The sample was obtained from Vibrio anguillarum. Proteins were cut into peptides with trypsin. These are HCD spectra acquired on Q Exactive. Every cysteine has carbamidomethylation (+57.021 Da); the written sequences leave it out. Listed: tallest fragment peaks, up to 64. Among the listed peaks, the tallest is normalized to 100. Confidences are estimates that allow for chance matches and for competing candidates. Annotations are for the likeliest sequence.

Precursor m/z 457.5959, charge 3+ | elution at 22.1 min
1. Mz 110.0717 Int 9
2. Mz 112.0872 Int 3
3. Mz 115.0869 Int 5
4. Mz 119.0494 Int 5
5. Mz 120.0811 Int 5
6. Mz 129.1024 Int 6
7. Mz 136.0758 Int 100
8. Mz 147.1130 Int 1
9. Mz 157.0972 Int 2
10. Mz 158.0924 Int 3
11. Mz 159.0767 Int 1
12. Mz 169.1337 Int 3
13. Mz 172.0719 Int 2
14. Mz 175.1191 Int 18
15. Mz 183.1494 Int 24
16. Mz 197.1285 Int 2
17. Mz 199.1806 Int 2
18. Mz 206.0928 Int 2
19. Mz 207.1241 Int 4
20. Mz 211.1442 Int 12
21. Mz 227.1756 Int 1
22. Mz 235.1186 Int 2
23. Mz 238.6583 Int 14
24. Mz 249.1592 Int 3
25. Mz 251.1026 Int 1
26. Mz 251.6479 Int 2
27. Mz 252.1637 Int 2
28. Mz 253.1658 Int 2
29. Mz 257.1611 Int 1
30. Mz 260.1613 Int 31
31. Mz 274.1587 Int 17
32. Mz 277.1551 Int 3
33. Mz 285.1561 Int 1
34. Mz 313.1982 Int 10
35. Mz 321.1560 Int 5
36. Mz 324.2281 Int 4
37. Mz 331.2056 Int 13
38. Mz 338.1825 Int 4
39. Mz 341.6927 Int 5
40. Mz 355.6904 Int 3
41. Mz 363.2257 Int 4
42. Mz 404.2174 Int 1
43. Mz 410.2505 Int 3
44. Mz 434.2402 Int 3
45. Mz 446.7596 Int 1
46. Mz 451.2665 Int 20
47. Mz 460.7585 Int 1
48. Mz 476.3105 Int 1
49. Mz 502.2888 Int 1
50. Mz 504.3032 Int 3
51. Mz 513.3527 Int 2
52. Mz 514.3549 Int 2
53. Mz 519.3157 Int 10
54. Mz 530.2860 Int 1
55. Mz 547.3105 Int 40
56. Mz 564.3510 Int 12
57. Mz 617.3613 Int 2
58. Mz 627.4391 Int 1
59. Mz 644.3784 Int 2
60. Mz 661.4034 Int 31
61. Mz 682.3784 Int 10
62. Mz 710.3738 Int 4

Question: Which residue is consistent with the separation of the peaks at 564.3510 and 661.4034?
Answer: That is a gap of 97.0524, so it matches proline (P) (residue mass 97.0528).

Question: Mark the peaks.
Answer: 175.1191 (y1); 338.1825 (y2); 451.2665 (y3); 564.3510 (y4); 661.4034 (y5); 331.2056 (y5++); 157.0972 (b1); 313.1982 (b2); 410.2505 (b3); 547.3105 (b4); 274.1587 (b4++); 710.3738 (b5); 355.6904 (b5++); 404.2174 (b6++); 460.7585 (b7++); 158.0924 (y1-NH3); 321.1560 (y2-NH3); 434.2402 (y3-NH3); 644.3784 (y5-NH3); 530.2860 (b4-NH3); 129.1024 (a1); 519.3157 (a4); 682.3784 (a5); 183.1494 (internal PI-CO); 199.1806 (internal IL-CO); 207.1241 (internal PH-CO); 211.1442 (internal PI); 227.1756 (internal IL); 235.1186 (internal PH); 249.1592 (internal LY-CO); 277.1551 (internal LY); 324.2281 (internal PIL); 110.0717 (imm H); 112.0872 (imm R-NH3); 136.0758 (imm Y)

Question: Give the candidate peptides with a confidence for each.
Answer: [Carbamyl]-LRPHYPILYR
Assignment confidence: 90%
Next best: none

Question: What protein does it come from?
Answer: Glycine dehydrogenase (decarboxylating) (gcvP, A0AAW4AYF6), residues 794 to 803.

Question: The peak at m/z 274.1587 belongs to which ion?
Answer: At m/z 274.1587: b4++, corresponding to the first 4 residues (LRPH), charge 2+.

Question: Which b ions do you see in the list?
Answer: b1, b2, b3, b4, b5, b6 and b7.

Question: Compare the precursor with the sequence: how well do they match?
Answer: The calculated value is m/z 457.5946, and the resulting error is +2.9 ppm.